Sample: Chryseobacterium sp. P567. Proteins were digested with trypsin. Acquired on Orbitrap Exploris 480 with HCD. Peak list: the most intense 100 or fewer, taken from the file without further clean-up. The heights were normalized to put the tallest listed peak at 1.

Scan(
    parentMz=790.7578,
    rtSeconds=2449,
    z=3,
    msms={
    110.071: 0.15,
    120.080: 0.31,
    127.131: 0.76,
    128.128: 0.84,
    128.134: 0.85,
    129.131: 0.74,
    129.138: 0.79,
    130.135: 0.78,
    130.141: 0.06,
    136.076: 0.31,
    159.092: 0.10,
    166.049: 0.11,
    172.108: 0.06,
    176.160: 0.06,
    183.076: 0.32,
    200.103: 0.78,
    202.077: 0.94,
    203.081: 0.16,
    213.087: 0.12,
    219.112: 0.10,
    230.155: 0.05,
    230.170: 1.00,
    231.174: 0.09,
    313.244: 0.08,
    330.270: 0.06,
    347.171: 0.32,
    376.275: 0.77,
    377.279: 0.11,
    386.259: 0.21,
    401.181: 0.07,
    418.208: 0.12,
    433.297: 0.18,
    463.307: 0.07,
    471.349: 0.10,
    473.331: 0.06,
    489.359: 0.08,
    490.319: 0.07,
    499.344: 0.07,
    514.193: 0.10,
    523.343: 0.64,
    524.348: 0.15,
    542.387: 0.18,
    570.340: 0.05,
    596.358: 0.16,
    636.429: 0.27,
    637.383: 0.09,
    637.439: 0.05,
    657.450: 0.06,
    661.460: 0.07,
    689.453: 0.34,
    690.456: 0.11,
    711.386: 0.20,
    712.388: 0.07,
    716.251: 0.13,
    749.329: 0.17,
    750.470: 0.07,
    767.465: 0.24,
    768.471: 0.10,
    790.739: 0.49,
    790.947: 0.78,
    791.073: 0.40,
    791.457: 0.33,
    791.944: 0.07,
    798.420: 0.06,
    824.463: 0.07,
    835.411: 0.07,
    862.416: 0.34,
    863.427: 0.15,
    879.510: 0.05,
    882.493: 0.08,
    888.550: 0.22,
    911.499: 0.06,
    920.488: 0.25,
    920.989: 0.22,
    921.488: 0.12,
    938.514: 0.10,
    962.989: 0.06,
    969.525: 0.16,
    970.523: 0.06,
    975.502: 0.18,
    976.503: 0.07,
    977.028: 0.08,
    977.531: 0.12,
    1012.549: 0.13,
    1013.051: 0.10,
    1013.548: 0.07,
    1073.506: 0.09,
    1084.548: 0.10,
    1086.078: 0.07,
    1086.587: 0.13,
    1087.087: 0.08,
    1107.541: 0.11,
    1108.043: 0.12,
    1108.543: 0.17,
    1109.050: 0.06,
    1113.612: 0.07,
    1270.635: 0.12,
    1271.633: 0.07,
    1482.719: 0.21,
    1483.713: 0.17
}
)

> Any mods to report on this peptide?
Yes, record a TMT 6/10/11-plex tag on K6 and a TMT 6/10/11-plex tag on K16.

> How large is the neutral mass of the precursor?
With 1.00728 as the proton mass, (m/z − 1.00728) × 3 = 2369.252 Da.

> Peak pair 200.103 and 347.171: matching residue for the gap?
Observed difference: 147.068. Matching residue: phenylalanine (F). Residue mass: 147.068.

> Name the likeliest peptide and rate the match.
AQFAIK[+229.1629]PDWDSDMLFK[+229.1629] (prob. 99%)

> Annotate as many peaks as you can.
120.080: F immonium, 127.131: reporter, 128.128: reporter, 128.134: reporter, 129.131: reporter, 129.138: reporter, 130.135: reporter, 130.141: reporter, 159.092: W immonium, 172.108: a2, 183.076: b2-NH3, 200.103: b2, 230.170: tag ion, 231.174: tag ion isotope, 347.171: b3, 376.275: y1, 377.279: y1 isotope, 401.181: b4-NH3, 418.208: b4, 514.193: internal PDWD, 523.343: y2, 524.348: y2 isotope, 542.387: internal AIK[+229.1629], 570.340: internal K[+229.1629]PD, 636.429: y3, 689.453: internal FAIK[+229.1629], 690.456: internal FAIK[+229.1629] isotope, 716.251: internal PDWDSD, 767.465: y4, 768.471: y4 isotope, 882.493: y5, 888.550: b6, 920.488: y11++, 920.989: y11++ isotope, 921.488: y11++ 2nd isotope, 969.525: y6, 970.523: y6 isotope, 977.028: y12++, 977.531: y12++ isotope, 1012.549: y13++, 1013.051: y13++ isotope, 1013.548: y13++ 2nd isotope, 1084.548: y7, 1086.078: y14++, 1086.587: y14++ isotope, 1087.087: y14++ 2nd isotope, 1270.635: y8, 1271.633: y8 isotope, 1482.719: y10, 1483.713: y10 isotope